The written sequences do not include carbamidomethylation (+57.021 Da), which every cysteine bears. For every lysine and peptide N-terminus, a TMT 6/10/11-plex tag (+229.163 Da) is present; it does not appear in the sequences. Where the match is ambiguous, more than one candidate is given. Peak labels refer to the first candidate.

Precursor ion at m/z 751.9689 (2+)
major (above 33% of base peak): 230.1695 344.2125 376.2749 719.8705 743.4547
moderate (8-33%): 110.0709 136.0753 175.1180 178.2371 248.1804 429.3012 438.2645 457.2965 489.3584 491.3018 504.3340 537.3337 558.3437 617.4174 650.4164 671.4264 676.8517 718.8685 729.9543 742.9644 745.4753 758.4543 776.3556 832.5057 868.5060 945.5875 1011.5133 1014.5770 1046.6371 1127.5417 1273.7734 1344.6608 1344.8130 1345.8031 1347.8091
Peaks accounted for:
| m/z | ion |
|---|---|
| 230.17 | intact tag |
| 376.27 | y1 |
| 743.45 | parent-NH3^2+ |
| 344.21 | b1 |
| 832.51 | y5 |
| 457.30 | b2 |
| 558.34 | b3 |
| 429.30 | a2 |
| 1046.64 | y7 |
| 489.36 | y2 |
| 671.43 | b4 |
| 1014.58 | b7 |
| 617.42 | y3 |
| 945.59 | y6 |
| 868.51 | b6-H2O |
| 758.45 | b5 |
| 742.96 | parent-H2O^2+ |
| 745.48 | y4 |
Hits:
#1 NLTLSQQLK (confidence 99%)
Chemical formula: C61[13C]8H121N15[15N]2O19 | Theoretical neutral mass: 1501.9234 Da | Intensity explained: 56% | Bonds covered: 8 of 8 | Observed mass: 1501.923 Da | Order not shown by the fragments: none

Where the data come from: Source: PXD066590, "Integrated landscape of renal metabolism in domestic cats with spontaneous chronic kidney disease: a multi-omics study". Taxonomy: Felis catus. Proteolysis was carried out with trypsin. Acquired on Orbitrap Fusion Lumos.